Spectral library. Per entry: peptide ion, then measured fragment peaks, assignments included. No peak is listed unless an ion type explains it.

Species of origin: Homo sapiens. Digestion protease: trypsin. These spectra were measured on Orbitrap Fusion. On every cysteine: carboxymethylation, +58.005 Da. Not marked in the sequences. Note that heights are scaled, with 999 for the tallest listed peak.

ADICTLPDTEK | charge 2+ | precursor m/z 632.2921
129.101	91	y1-18
147.112	41	y1
159.074	77	a2
187.069	121	b2
247.109	138	int IC-28
272.159	37	a3
275.104	114	int IC
276.150	54	y2
300.153	175	b3
377.201	132	y3
443.174	59	int PDTE
539.261	37	y9^2+
562.217	59	b5
571.268	75	y5-18
589.281	999	y5
684.359	37	y6-18
702.364	278	y6
803.412	564	y7
946.418	92	y8-18
964.425	844	y8
1077.505	73	y9
Certainty: 99%

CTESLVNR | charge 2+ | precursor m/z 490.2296
102.055	110	E immonium
129.112	35	R immonium
134.026	241	a1
173.127	68	int SL-28
175.118	123	y1
201.123	44	int SL
203.101	45	int TE-28
231.097	62	int TE
235.074	608	a2
245.058	350	b2-18
263.069	264	b2
272.135	99	y2-17
289.161	272	y2
371.204	60	y3-17
374.101	137	b3-18
388.229	504	y3
400.716	35	y7-18^2+
461.132	102	b4-18
479.147	36	b4
501.314	360	y4
571.322	53	y5-17
588.345	977	y5
699.376	144	y6-18
717.386	999	y6
818.432	120	y7
Certainty: 99%